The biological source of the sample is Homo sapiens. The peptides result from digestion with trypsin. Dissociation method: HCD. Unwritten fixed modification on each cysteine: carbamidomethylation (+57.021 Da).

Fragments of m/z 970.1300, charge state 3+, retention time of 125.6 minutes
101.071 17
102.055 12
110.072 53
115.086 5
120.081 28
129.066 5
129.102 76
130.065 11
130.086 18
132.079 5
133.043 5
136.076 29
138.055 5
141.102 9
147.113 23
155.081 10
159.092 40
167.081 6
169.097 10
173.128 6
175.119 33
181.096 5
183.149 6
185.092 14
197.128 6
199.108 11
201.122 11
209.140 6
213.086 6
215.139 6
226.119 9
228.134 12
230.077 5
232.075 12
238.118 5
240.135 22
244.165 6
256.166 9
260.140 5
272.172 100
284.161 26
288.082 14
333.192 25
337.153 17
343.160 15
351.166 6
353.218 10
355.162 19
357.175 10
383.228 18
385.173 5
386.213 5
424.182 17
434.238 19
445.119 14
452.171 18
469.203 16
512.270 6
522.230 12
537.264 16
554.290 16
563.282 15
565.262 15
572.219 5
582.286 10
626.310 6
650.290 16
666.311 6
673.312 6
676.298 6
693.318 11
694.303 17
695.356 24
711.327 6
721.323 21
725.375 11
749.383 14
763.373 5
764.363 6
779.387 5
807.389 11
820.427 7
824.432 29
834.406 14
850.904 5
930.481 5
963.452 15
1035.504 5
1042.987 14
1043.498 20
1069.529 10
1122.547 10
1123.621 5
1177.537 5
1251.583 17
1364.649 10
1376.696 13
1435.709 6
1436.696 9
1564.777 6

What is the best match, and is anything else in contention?
[Gln->pyro-Glu]-QKDNLELPSAEHQAIESSQASVETWK
Est. probability: 90%
Also possible: n/a

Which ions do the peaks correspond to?
| m/z | ion |
|---|---|
| 147.113 | y1 |
| 333.192 | y2 |
| 434.238 | y3 |
| 563.282 | y4 |
| 749.383 | y6 |
| 820.427 | y7 |
| 1035.504 | y9 |
| 1122.547 | y10 |
| 1251.583 | y11 |
| 1364.649 | y12 |
| 1435.709 | y13 |
| 850.904 | y15^2 |
| 1042.987 | y19^2 |
| 240.135 | b2 |
| 355.162 | b3 |
| 469.203 | b4 |
| 582.286 | b5 |
| 711.327 | b6 |
| 673.312 | b12^2 |
| 129.102 | y1-H2O |
| 130.086 | y1-NH3 |
| 930.481 | y8-H2O |
| 337.153 | b3-H2O |
| 452.171 | b4-NH3 |
| 565.262 | b5-NH3 |
| 693.318 | b6-H2O |
| 694.303 | b6-NH3 |
| 807.389 | b7-NH3 |
| 764.363 | b14-NH3^2 |
| 554.290 | a5 |
| 343.160 | internal-DNL |
| 357.175 | internal-NLE |
| 385.173 | internal-PSAE |
| 522.230 | internal-PSAEH |
| 650.290 | internal-PSAEHQ |
| 101.071 | imm(Q) |
| 102.055 | imm(E) |
| 110.072 | imm(H) |
| 159.092 | imm(W) |
| 1043.498 | y19^2 iso1 |

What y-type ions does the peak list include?
y1, y2, y3, y4, y6, y7, y9, y10, y11, y12, y13, y15 and y19.

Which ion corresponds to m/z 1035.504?
The peak at m/z 1035.504 is y9: the last 9 residues (SQASVETWK), charge 1+.

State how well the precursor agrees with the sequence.
Theoretical m/z = 970.1368, thus error = -7.0 ppm.

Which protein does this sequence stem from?
Splicing factor ESS-2 homolog (ESS2, Q96DF8), residues 192 to 217.